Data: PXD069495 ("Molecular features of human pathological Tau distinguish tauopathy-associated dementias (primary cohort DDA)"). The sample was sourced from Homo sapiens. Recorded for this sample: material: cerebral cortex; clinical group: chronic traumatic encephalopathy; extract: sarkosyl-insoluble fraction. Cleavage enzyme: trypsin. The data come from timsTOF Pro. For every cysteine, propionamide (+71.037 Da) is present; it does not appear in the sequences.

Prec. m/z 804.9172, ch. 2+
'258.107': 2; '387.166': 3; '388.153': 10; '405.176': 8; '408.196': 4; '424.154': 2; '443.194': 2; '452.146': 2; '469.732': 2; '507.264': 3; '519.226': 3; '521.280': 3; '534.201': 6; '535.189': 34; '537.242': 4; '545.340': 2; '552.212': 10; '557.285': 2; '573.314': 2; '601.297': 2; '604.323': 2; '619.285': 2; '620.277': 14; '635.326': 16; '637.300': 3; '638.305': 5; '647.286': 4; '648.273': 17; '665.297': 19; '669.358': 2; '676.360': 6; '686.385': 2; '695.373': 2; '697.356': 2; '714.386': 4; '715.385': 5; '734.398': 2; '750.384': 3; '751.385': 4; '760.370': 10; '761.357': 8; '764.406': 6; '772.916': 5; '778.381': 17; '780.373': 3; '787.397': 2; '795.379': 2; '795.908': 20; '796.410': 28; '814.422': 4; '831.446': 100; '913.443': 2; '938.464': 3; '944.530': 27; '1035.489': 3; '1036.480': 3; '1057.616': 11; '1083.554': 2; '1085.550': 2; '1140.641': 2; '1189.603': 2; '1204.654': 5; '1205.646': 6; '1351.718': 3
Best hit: QEFM[Oxidation]ILPVGAANFR
ID confidence: 0.99
Alternative assignments: none found
Chemical formula: C73H113N19O20S
Calculated monoisotopic mass: 1607.8130 Da
Backbone bonds with an ion: 8 of 13
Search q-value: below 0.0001
Source protein: Alpha-enolase (ENO1, P06733)
Location: 166-179
Protein's organism: Homo sapiens
Peptide ends: one end was not made by the enzyme
Fragment annotation:
| m/z | ion |
|---|---|
| 507.264 | y4 |
| 635.326 | y6 |
| 734.398 | y7 |
| 831.446 | y8 |
| 944.530 | y9 |
| 1057.616 | y10 |
| 1204.654 | y11 |
| 1351.718 | y12 |
| 676.360 | y12^2+ |
| 258.107 | b2 |
| 405.176 | b3 |
| 552.212 | b4 |
| 665.297 | b5 |
| 778.381 | b6 |
| 814.422 | y8-NH3 |
| 387.166 | b3-H2O |
| 388.153 | b3-NH3 |
| 534.201 | b4-H2O |
| 535.189 | b4-NH3 |
| 601.297 | b5-CH4SO |
| 647.286 | b5-H2O |
| 648.273 | b5-NH3 |
| 714.386 | b6-CH4SO |
| 760.370 | b6-H2O |
| 761.357 | b6-NH3 |
| 637.300 | a5 |
| 750.384 | a6 |
| 772.916 | prec-CH4SO^2+ |
| 795.908 | prec-H2O^2+ |
| 408.196 | internal-FM[Oxidation]I |
| 424.154 | internal-EFM[Oxidation] |
| 521.280 | internal-FM[Oxidation]IL |
| 796.410 | prec-H2O^2+ isotope |